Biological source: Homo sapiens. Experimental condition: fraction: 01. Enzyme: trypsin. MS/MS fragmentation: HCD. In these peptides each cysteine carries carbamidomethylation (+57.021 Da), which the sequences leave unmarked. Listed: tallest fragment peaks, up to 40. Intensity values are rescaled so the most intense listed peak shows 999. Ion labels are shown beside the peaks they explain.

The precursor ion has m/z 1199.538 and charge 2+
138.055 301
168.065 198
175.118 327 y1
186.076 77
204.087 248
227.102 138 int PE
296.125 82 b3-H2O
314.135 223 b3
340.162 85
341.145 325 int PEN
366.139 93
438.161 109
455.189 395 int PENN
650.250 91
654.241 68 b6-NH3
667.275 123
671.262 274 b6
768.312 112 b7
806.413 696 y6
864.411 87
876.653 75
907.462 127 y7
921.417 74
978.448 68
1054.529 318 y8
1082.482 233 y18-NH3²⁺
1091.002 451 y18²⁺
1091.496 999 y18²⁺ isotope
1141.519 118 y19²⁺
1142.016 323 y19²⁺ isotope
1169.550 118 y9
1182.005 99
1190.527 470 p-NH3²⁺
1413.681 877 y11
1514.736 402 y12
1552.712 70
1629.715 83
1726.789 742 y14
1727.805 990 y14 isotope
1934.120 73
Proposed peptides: {"DTPENNPDTPFDFTPENYKR via the M+1 peak": 0.90}
Modifications: none | Formula: C105H149N27O38 | Theoretical neutral mass: 2396.0557 Da | Backbone bonds with an ion: 12 of 19 | Source protein: NADH dehydrogenase [ubiquinone] flavoprotein 2, mitochondrial (NDUFV2, P19404) | Position in protein: 43-62 | Observed mass: 2397.061 Da (M+1 peak) | Order taken from the database: E4-N6, P10-F11, P15-K19